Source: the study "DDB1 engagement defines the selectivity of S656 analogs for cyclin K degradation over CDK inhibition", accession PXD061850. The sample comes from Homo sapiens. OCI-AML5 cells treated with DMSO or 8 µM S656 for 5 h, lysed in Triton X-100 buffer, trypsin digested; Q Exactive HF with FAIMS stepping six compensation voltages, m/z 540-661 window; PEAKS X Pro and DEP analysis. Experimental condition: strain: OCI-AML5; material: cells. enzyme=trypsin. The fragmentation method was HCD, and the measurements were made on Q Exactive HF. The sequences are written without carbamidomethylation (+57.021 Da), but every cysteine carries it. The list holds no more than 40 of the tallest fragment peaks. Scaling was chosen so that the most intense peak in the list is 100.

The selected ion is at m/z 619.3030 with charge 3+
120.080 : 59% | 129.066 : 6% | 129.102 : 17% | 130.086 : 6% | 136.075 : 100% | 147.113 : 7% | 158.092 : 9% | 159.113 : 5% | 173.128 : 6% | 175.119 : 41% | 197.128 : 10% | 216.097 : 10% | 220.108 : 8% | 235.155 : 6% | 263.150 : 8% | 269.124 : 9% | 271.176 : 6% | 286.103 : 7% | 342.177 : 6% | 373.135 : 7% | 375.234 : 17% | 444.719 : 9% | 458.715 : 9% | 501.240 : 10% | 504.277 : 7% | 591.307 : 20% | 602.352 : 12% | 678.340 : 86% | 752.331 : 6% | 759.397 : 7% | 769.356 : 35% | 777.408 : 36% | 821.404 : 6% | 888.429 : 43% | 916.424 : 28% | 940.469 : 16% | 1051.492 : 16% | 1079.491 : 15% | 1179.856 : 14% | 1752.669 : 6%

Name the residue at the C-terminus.
Arginine [R].

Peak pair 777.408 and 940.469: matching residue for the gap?
The peaks are 163.061 apart, matching tyrosine (Y) with residue mass 163.063.

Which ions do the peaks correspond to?
136.075 is imm(Y), 678.340 is y6, 120.080 is imm(F), 888.429 is a8, 175.119 is y1, 777.408 is y7, 769.356 is b7, 916.424 is b8, 591.307 is y5, 375.234 is y3, 940.469 is y8, 1051.492 is a9, 1079.491 is b9, 216.097 is b2, 501.240 is b4, 158.092 is y1-NH3, 458.715 is b8++, 269.124 is internal PGN, 504.277 is y4, 759.397 is y7-H2O, 271.176 is y2-NH3, 752.331 is b7-NH3

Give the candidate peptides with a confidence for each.
  SQERPGNFYVSSESIR (confidence 0.99)